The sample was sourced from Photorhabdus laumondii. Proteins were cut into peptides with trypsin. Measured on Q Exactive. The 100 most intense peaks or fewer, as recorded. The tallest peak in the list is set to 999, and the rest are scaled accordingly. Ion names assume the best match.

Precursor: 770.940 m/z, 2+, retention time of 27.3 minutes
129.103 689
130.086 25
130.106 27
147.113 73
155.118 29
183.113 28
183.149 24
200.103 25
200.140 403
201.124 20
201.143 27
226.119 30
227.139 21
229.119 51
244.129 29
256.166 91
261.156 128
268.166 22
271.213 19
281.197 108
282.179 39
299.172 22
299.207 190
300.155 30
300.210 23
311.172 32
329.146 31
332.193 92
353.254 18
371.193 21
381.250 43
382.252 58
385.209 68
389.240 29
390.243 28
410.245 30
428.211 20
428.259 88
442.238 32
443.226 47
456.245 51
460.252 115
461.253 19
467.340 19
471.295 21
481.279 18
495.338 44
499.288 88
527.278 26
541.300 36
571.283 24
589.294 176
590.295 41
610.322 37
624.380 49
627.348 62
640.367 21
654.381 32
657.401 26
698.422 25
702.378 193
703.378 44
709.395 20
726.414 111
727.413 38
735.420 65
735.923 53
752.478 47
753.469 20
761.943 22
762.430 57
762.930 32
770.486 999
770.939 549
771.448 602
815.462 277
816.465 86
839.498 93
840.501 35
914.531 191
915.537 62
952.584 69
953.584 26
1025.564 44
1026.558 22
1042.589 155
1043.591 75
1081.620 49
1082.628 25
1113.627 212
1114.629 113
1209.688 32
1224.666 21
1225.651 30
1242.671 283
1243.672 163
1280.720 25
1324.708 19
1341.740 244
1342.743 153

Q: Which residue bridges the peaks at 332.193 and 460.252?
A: Observed difference: 128.059. Matching residue: glutamine (Q). Residue mass: 128.059.

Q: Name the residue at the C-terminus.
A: Residue: lysine (K).

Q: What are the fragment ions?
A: y1 +K = 147.113; y2 +N = 261.156; y3 +A = 332.193; y4 +Q = 460.252; y5 +E = 589.294; y6 +I = 702.378; y7 +I = 815.462; y8 +V = 914.531; y9 +Q = 1042.589; y10 +A = 1113.627; y11 +E = 1242.671; y12 +V = 1341.740; y13(2+) +K = 735.420; b2 +AK = 200.140; b3 +V = 299.207; b5 +EA = 499.288; b6 +Q = 627.348; b7 +V = 726.414; b8 +I = 839.498; b9 +I = 952.584; b10 +E = 1081.620; b11 +Q = 1209.688; b12 +A = 1280.720; y1-18 = 129.103; y1-17 = 130.086; y2-17 = 244.129; y4-18 = 442.238; y4-17 = 443.226; y5-18 = 571.283; y9-17 = 1025.564; y11-18 = 1224.666; y11-17 = 1225.651; y12-17 = 1324.708; b2-17 = 183.113; b3-18 = 281.197; b3-17 = 282.179; b4-18 = 410.245; b5-18 = 481.279; b6-17 = 610.322; b7-17 = 709.395; a3 = 271.213; a5 = 471.295; a7 = 698.422; precursor-17(2+) = 762.430; precursor(2+) = 770.939; internal-AQ = 200.103; internal-VE-28 = 201.124; internal-VE = 229.119; internal-AQV = 299.172; internal-VEA = 300.155; internal-EAQ = 329.146; internal-IEQ = 371.193; internal-VEAQ = 428.211; y1-18 13C = 130.106; b2 13C = 201.143; b3 13C = 300.210; y4 13C = 461.253; y5 13C = 590.295; y6 13C = 703.378; b7 13C = 727.413; y13(2+) 13C = 735.923; precursor-17(2+) 13C = 762.930; precursor(2+) 13C = 771.448; y7 13C = 816.465; b8 13C = 840.501; y8 13C = 915.537; b9 13C = 953.584; y9-17 13C = 1026.558; y9 13C = 1043.591; b10 13C = 1082.628; y10 13C = 1114.629; y11 13C = 1243.672; y12 13C = 1342.743

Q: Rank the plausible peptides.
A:
  AKVEAQVIIEQANK | almost certain

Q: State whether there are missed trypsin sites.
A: 1, namely after K2.

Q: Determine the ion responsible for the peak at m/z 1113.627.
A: That peak, m/z 1113.627, is y10: the last 10 residues (AQVIIEQANK), charge 1+.

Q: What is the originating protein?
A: ATP synthase subunit b (atpF, Q7NA90), residues 68 to 81.

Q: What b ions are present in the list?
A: b2, b3, b5, b6, b7, b8, b9, b10, b11 and b12.